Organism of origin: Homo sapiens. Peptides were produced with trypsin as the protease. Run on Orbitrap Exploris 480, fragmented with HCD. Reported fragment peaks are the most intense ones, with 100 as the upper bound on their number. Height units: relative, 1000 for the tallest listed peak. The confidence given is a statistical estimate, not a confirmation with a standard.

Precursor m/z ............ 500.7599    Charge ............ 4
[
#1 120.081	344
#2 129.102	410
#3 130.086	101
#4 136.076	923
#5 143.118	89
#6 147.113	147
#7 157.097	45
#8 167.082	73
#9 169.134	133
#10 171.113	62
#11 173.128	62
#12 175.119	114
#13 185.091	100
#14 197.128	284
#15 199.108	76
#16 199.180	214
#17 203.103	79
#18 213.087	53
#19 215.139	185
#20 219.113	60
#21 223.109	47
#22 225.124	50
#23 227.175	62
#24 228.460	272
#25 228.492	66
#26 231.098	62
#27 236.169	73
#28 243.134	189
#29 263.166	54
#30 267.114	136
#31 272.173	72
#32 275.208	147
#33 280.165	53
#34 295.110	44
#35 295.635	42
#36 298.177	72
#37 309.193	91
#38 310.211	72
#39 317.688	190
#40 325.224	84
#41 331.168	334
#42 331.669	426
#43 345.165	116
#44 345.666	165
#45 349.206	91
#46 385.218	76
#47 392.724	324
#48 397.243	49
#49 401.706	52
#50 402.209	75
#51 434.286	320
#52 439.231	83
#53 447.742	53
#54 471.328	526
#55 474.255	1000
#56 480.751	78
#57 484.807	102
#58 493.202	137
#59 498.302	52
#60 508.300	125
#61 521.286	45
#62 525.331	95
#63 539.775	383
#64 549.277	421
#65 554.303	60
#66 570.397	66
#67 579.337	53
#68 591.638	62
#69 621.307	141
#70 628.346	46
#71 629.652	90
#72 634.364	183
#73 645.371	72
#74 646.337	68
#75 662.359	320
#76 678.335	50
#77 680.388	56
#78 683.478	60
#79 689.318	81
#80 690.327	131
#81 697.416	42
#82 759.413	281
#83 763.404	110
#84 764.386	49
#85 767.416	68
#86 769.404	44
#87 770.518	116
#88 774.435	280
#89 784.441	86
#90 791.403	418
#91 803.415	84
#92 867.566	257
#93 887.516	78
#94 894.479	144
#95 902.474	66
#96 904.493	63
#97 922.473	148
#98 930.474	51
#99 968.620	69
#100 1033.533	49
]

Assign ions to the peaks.
immonium F 120.081, immonium Y 136.076, y1 175.119, y4++ 263.166, y2 272.173, y6++ 349.206, b3 385.218, y7++ 392.724, y8++ 474.255, b4 498.302, y4-NH3 508.300, y9++ 539.775, y5-NH3 579.337, y10++ 621.307, b5-NH3 628.346, y15+++ 629.652, b5 645.371, y11++ 678.335, y6-NH3 680.388, y6 697.416, b6 759.413, y7-NH3 767.416, y7 784.441, a7 894.479, b7 922.473, y8-NH3 930.474

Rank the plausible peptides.
IDRLFNYMYSTAPRPR
How sure: almost certain
Likely also present: FRSTGLELETPSLVPVKK, charge 4, m/z 501.04; its peaks: y1 147.113, y2 275.208, y4 471.328, b5 549.277, y5 570.397, b6 662.359, y6 683.478, b7 791.403, y8 867.566, b8 904.493, b9 1033.533